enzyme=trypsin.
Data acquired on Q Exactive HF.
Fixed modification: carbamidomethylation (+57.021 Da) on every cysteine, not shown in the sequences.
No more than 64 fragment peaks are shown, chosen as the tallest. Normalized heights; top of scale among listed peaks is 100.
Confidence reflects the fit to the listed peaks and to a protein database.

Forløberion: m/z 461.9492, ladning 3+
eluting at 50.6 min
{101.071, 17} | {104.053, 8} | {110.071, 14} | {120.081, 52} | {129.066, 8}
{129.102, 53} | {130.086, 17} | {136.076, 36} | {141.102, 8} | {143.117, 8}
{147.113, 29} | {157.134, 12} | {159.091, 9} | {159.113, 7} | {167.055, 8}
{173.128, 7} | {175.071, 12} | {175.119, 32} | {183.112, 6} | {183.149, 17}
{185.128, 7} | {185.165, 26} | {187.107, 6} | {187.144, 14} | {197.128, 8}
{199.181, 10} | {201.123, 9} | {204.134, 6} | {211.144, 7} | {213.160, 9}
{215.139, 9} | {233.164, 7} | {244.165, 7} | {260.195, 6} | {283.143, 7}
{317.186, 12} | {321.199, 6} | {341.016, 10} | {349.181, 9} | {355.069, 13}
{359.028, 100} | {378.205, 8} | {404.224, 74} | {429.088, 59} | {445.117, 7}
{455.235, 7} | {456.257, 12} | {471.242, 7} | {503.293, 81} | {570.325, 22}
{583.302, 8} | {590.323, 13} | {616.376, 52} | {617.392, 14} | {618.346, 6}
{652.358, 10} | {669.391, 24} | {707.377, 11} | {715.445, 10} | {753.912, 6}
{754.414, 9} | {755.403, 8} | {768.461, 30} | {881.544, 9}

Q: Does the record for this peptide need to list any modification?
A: None to report.

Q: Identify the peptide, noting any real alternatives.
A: VKLNDVVIVSAAR
How sure: very strong, 99%

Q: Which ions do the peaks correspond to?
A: y1 = 175.119; b2-NH3 = 211.144; y4 = 404.224; y5 = 503.293; b5 = 570.325; y6 = 616.376; b6 = 669.391; y7 = 715.445; b7 = 768.461; b8 = 881.544

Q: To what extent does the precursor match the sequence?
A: m/z (calc) = 461.9488; error = +0.9 ppm.

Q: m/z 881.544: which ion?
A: That peak, m/z 881.544, is b8: the first 8 residues (VKLNDVVI), charge 1+.

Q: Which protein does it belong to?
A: acetyl-CoA C-acetyltransferase (100117970, A0A7M7Q6S2), residues 19 to 31.